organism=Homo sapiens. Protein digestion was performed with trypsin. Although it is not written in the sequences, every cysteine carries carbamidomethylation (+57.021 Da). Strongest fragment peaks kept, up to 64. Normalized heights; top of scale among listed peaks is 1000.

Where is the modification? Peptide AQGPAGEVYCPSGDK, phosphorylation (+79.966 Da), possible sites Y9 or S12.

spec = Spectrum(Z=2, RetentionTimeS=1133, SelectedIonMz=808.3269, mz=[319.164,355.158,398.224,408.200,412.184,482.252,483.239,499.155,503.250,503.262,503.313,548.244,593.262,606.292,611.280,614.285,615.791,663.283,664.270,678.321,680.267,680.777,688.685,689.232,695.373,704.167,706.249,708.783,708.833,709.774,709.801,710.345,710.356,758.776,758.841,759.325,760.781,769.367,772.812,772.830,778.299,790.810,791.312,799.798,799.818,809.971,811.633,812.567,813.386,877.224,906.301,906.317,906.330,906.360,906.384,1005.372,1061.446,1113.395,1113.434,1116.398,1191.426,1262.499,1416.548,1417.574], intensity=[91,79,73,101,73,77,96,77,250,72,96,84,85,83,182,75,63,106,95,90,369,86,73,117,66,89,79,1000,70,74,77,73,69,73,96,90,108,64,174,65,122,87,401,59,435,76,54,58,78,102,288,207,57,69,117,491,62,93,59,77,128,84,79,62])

Answer: Y9 (AQGPAGEVY[Phospho]CPSGDK). The observation of y5 at 503.250, y6 at 663.283 and b10 at 1113.395 is consistent with Y9 and inconsistent with S12.

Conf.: high
Assigned peaks:
* 319.16 = y3
* 503.25 = y5
* 663.28 = y6
* 906.30 = y7
* 1005.37 = y8
* 1191.43 = y10
* 1262.50 = y11
* 680.27 = y12^2
* 1416.55 = y13
* 708.78 = y13^2
* 772.81 = y14^2
* 611.28 = b7
* 710.35 = b8
* 1113.40 = b10
* 1116.40 = y9-18
* 593.26 = b7-18
* 759.33 = p-98^2
* 799.82 = p-17^2